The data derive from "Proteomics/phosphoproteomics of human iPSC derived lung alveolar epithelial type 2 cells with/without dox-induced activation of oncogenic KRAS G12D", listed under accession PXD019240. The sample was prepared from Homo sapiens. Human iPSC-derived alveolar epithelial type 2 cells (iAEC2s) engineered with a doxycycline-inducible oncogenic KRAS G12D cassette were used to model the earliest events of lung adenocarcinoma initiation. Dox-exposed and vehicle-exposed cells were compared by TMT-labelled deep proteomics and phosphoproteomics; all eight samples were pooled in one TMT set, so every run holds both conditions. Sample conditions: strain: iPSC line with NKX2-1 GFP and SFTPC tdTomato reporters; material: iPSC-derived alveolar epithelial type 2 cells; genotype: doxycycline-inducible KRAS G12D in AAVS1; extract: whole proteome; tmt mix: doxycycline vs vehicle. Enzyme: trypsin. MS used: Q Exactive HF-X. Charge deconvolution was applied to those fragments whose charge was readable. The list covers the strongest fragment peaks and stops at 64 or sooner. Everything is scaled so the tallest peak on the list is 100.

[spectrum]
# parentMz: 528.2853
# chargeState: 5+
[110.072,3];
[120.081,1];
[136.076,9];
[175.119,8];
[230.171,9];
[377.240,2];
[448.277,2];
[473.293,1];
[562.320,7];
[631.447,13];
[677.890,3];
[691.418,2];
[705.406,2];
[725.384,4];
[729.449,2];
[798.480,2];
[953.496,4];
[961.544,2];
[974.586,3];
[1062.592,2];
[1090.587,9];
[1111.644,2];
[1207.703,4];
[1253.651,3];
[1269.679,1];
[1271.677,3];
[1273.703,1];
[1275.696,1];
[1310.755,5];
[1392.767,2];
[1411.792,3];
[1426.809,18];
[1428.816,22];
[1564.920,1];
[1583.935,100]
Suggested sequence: [TMT6plex]-RQNVAYEYLC[Carbamidomethyl]HLEEAK[TMT6plex]R (almost certain)
Mods: a TMT 6/10/11-plex tag on the N-terminus, carbamidomethylation on C10 and a TMT 6/10/11-plex tag on K16 | Elemental formula: C110[13C]8H187N31[15N]2O33S | Explained intensity: 21% | Bond coverage: 8 of 16 | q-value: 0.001 | Measured neutral mass: 2636.390 Da
Identified fragments: immonium H at 110.072, immonium Y at 136.076, y1 at 175.119, whole tag at 230.171, b5 at 798.480, b6 at 961.544, y6 at 974.586, a7 at 1062.592, b7 at 1090.587, y7 at 1111.644, b8 at 1253.651, y8 at 1271.677